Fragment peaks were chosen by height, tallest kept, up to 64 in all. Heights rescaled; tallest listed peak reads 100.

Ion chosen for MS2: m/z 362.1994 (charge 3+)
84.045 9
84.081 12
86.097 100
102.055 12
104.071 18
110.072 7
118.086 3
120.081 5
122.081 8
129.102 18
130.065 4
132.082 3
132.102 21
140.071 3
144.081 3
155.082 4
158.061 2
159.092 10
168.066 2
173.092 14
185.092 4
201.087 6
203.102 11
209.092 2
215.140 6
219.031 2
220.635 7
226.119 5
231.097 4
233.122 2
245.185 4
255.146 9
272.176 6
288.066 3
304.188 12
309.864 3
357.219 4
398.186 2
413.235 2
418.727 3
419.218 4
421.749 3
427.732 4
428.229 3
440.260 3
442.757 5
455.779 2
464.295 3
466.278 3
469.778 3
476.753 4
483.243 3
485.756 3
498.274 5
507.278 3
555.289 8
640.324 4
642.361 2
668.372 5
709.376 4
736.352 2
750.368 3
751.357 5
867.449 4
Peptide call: AENKLM[Oxidation]HIL [98%]
Modifications: oxidation on M6
Explained intensity: 45%
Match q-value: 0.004
Protein match: Breast cancer type 2 susceptibility protein (BRCA2, P51587)
Position in protein: 3176-3184
Observed mass: 1083.576 Da
Stretches of unproven order: N3-K4, L5-H7
Peak identities:
84.045 9 immonium E-H2O
84.081 12 immonium K-NH3
86.097 100 immonium L/I
102.055 12 immonium E
104.071 18 n/a
110.072 7 immonium H
118.086 3 n/a
120.081 5 n/a
122.081 8 n/a
129.102 18 n/a
130.065 4 n/a
132.082 3 n/a
132.102 21 y1
140.071 3 n/a
144.081 3 n/a
155.082 4 n/a
158.061 2 n/a
159.092 10 n/a
168.066 2 n/a
173.092 14 a2
185.092 4 n/a
201.087 6 b2
203.102 11 n/a
209.092 2 n/a
215.140 6 n/a
219.031 2 n/a
220.635 7 n/a
226.119 5 n/a
231.097 4 n/a
233.122 2 n/a
245.185 4 y2
255.146 9 n/a
272.176 6 n/a
288.066 3 n/a
304.188 12 n/a
309.864 3 n/a
357.219 4 n/a
398.186 2 internal-LM[Oxidation]H
413.235 2 n/a
418.727 3 n/a
419.218 4 n/a
421.749 3 n/a
427.732 4 n/a
428.229 3 n/a
440.260 3 n/a
442.757 5 y7++
455.779 2 n/a
464.295 3 n/a
466.278 3 n/a
469.778 3 n/a
476.753 4 n/a
483.243 3 n/a
485.756 3 n/a
498.274 5 y8-H2O++
507.278 3 y8++
555.289 8 n/a
640.324 4 n/a
642.361 2 y5
668.372 5 n/a
709.376 4 n/a
736.352 2 n/a
750.368 3 n/a
751.357 5 n/a
867.449 4 n/a

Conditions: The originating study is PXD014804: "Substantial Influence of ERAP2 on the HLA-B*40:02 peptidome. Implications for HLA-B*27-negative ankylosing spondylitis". Species sampled: Homo sapiens. The peptides were not produced by a protease digestion step. The peptide ions were fragmented by HCD; the mass spectrometer was Q Exactive.